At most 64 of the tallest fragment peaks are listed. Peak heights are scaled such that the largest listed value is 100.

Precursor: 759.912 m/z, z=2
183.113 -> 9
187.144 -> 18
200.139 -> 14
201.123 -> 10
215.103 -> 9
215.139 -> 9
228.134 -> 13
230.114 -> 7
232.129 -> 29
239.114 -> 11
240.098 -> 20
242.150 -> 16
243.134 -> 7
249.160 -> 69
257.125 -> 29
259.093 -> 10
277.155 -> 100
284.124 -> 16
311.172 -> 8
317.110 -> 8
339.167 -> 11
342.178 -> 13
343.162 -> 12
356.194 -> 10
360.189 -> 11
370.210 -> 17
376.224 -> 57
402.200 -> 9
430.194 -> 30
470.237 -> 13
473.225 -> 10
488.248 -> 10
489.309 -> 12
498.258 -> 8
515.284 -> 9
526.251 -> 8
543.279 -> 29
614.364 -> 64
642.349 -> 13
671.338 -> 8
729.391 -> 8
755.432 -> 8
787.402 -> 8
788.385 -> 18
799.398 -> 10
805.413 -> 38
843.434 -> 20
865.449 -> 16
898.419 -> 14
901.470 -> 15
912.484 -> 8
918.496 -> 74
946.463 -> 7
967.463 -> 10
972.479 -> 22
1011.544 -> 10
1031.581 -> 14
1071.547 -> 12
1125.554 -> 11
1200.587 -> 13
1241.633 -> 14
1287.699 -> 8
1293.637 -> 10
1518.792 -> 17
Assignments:
277.155  b2
918.496  b8
249.160  a2
376.224  b3
805.413  b7
430.194  int. ISDN
232.129  y2
257.125  int. QQ
788.385  b7-NH3
370.210  int. IQQ
242.150  int. IQ
901.470  b8-NH3
200.139  int. NI-CO
1031.581  b9
342.178  y3-H2O
470.237  y4-H2O
228.134  int. NI
343.162  y3-NH3
489.309  b4
360.189  y3
201.123  int. IS
488.248  y4
356.194  int. QQV
215.103  y2-NH3
183.113  int. IS-H2O
1287.699  b11
787.402  b7-H2O
317.110  int. SDN
Rank 1: LYVISDNIIQQVN, probability 0.99
Elemental formula: C68H111N17O22 | Calculated monoisotopic mass: 1517.8090 Da | Specificity: one end was not made by the enzyme | Order not fixed by the main ion series: L1-Y2, S5-N7, V12-N13

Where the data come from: Origin (species): Saccharomyces cerevisiae. Recorded for this sample: material: affinity pull-down eluate. The digestion used trypsin. MS instrument: Orbitrap Fusion Lumos. Processing: isotope clusters collapsed and converted to charge 1; other peaks left as measured.